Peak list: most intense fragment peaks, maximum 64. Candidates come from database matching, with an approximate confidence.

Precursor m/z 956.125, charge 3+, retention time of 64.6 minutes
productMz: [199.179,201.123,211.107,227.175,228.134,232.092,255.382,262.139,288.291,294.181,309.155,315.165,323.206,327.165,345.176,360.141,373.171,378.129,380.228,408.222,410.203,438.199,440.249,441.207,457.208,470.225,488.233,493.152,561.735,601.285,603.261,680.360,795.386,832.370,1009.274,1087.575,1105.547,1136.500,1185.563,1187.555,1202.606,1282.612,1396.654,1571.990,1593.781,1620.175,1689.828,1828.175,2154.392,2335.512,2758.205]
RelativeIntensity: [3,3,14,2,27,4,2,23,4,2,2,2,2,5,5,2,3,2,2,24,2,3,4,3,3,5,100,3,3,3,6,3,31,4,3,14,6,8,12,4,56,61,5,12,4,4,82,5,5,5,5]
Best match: VQSGSLLDDFDPPVNPPKEIDDPEDK - 0.90
Backbone bonds with an ion: 9 of 25 | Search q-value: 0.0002 | Protein: SmIrV1 protein (Q04702) | Position in protein: 235-260 | Measured neutral mass: 2865.353 Da | Residues whose order the peaks leave open: V1-Q2, G4-D11, P12-V14, P17-D21, P23-E24, D25-K26
Assigned peaks: 199.179 LL-CO internal, 201.123 SL internal, 211.107 b_2-NH3+, 227.175 LL internal, 228.134 b_2+, 232.092 SGS internal, 262.139 y_2+, 294.181 PPV internal, 309.155 NPP internal, 315.165 b_3+, 323.206 PPK internal, 345.176 SGSL internal, 373.171 y_3-H2O+, 378.129 DDF internal, 408.222 PPVN internal, 441.207 b_5-H2O+, 457.208 FDPP internal, 470.225 y_4-H2O+, 488.233 y_4+, 493.152 DDFD internal, 603.261 y_5+, 680.360 PPKEID internal, 1185.563 y_10+, 1282.612 y_11+, 1396.654 y_12+, 1689.828 y_15+

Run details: The biological material was derived from Schistosoma mansoni. Dissected worm fragments were sonicated, denatured with RapiGest, reduced, alkylated and trypsin-digested; 700 ng of peptides per run were separated over a 90 min gradient on a Q Exactive HF in positive mode with Top16 DDA. Sample conditions: material: esophageal fragment of adult worm; time: adult, 45 days after mouse infection. Digestion of the proteins employed trypsin. MS instrument: Q Exactive HF.